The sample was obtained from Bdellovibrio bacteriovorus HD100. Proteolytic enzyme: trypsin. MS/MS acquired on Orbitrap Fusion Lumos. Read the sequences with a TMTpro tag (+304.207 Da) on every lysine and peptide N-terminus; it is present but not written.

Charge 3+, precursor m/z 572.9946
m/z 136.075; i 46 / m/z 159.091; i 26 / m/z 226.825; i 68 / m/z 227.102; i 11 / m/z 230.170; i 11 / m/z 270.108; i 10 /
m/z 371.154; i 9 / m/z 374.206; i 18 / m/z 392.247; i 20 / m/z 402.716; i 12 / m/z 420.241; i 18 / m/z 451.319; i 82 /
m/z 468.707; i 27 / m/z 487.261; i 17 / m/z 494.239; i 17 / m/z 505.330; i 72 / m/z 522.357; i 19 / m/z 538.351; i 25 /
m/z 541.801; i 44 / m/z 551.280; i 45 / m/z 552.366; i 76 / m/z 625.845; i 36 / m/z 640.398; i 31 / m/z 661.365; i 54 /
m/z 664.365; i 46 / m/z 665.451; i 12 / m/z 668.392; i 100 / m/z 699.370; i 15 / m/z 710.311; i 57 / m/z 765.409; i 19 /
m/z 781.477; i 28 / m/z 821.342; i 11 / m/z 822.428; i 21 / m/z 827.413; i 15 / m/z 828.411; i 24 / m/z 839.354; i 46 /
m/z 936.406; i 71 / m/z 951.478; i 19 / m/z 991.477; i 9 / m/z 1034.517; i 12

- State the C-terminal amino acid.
  K, that is, lysine.

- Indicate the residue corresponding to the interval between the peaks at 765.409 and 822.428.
  Here the gap is 57.019, a match for glycine (G) with its residue mass of 57.021.

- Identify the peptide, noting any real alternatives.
  DMITGETLTK, probability 99%

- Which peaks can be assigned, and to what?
  - a1, 392.247
- b1, 420.241
- y1, 451.319
- b2, 551.280
- y2, 552.366
- b3, 664.365
- y3, 665.451
- b4, 765.409
- b5, 822.428
- b6, 951.478
- b7-H2O, 1034.517